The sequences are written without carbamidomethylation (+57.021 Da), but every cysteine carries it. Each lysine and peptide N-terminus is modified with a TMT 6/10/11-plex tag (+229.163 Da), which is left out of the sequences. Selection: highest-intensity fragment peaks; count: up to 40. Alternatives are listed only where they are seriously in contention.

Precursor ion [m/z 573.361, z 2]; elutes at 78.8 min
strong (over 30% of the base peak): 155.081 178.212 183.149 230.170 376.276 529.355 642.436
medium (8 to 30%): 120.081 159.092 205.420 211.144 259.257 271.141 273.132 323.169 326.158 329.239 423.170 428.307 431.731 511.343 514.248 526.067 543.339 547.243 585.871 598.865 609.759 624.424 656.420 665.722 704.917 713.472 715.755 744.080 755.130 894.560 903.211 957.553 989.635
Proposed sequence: VVTIAPGLF, 98%
Modifications: only the fixed ones
Formula: C53[13C]4H93N10[15N]O13
Intensity explained: 27%
Backbone bonds with an ion: 5 of 8
Protein's organism: Mus musculus
Observed mass: 1144.707 Da
Assignments: 329.239 b1, 428.307 b2, 529.355 b3, 642.436 b4, 713.472 b5, 511.343 b3-H2O, 624.424 b4-H2O, 120.081 imm F, 230.170 cleaved tag

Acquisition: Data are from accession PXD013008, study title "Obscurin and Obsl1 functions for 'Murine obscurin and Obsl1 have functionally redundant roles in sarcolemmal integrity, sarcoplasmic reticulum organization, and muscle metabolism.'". The analysed material came from Mus musculus. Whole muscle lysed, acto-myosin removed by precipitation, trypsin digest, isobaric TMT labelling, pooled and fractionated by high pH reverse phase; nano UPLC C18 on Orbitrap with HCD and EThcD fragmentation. Experimental condition: run type: fraction series; material: soleus muscle. The digestion used trypsin. These are HCD spectra acquired on LTQ Orbitrap Elite.